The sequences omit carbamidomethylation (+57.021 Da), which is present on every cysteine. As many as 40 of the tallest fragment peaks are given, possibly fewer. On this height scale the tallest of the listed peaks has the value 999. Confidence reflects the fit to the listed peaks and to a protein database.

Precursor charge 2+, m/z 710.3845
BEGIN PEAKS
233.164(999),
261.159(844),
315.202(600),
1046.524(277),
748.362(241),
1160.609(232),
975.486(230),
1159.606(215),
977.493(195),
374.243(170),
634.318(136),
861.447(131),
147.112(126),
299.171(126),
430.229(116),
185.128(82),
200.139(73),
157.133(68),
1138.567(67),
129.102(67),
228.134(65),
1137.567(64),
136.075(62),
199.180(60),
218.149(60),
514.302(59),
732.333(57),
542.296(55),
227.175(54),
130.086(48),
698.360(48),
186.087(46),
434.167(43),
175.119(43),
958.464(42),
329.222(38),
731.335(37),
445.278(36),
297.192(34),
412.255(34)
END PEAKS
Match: FLLANLNGFDPAK, probability 99%
Modified residues: none
Molecular formula: C67H102N16O18
Monoisotopic mass: 1418.7558 Da
Mass error: -1.0 ppm
Explained intensity: 89%
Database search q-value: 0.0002
Measured neutral mass: 1418.754 Da
Peak identities: y1 = 147.112; y2 = 218.149; y3 = 315.202; y4 = 430.229; y6 = 634.318; y7 = 748.362; y8 = 861.447; y9 = 975.486; y10 = 1046.524; y11 = 1159.606; b2 = 261.159; b3 = 374.243; b4 = 445.278; y1-H2O = 129.102; y1-NH3 = 130.086; y2-H2O = 200.139; y3-H2O = 297.192; y7-NH3 = 731.335; y9-NH3 = 958.464; b5-NH3 = 542.296; a2 = 233.164; int(LA-CO) = 157.133; int(LA) = 185.128; int(AN) = 186.087; int(LL-CO) = 199.180; int(LL) = 227.175; int(NL) = 228.134; int(LAN) = 299.171; int(LLAN) = 412.255; int(NGFD) = 434.167; y11 iso1 = 1160.609

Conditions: Sample from Escherichia coli. Sample conditions: material: cells; medium: M9 minimal medium with glucose; extract: TCA-acetone protein extract, FASP tryptic digest; treatment: 13C-glucose labelling; dose: 5% 13C atom abundance. Enzymatic digestion was performed using trypsin. Instrument used: Orbitrap Fusion. Fragmentation used: HCD.